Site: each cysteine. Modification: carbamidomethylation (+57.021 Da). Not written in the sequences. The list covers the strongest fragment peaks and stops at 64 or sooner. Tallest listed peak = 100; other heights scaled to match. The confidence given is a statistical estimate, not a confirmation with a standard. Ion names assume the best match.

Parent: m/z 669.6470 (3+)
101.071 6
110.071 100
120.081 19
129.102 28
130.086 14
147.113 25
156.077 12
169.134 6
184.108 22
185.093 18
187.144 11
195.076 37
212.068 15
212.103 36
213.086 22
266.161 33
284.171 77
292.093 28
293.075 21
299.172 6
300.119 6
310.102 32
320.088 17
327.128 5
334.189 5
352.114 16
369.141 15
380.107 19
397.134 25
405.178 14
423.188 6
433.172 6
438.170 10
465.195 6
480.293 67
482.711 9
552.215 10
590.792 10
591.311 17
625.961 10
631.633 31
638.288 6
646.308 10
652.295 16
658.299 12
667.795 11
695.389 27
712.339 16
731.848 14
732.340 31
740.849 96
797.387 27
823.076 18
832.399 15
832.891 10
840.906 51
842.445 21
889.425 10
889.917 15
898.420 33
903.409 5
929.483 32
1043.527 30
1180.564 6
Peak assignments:
147.113  y_1
284.171  y_2
480.293  y_4
695.389  y_6
842.445  y_7
929.483  y_8
1043.527  y_9
590.792  y_10^2
712.339  y_12^2
740.849  y_13^2
797.387  y_14^2
840.906  y_15^2
898.420  y_16^2
631.633  y_17^3
212.103  b_2
327.128  b_3
482.711  b_9^2
129.102  y_1-H2O
130.086  y_1-NH3
266.161  y_2-H2O
646.308  y_11-H2O^2
731.848  y_13-H2O^2
732.340  y_13-NH3^2
832.399  y_15-NH3^2
195.076  b_2-NH3
310.102  b_3-NH3
397.134  b_4-NH3
184.108  a_2
185.093  internal-PD-CO
213.086  internal-PD
300.119  internal-PDS
334.189  internal-PVH
438.170  internal-GNEH
101.071  imm(Q)
110.071  imm(H)
120.081  imm(F)
Candidates, best first:
1. NPDSLGNEHNSFSQPVHK, 99%
Modified residues: none | Explained intensity: 75% | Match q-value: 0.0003 | Protein: Crystallin beta-gamma domain containing 1 (Crybg1, A0A0G2JG52) | Neutral mass: 2005.919 Da | Residues the ladder does not order: N7-E8, S13-Q14, P15-V16

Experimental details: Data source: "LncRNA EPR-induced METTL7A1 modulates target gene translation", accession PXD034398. The biological material was derived from Mus musculus. The study examines how the lncRNA EPR induces Mettl7a1 in mouse mammary gland cells and what METTL7A1 does in the cytoplasm. Mass spectrometry identified proteins co-purifying with FLAG-tagged METTL7A1 in NMuMG cells compared with mock cells, pointing to translation initiation factors and RNA-binding proteins. Proteolysis was carried out with trypsin. The instrument used was Q Exactive.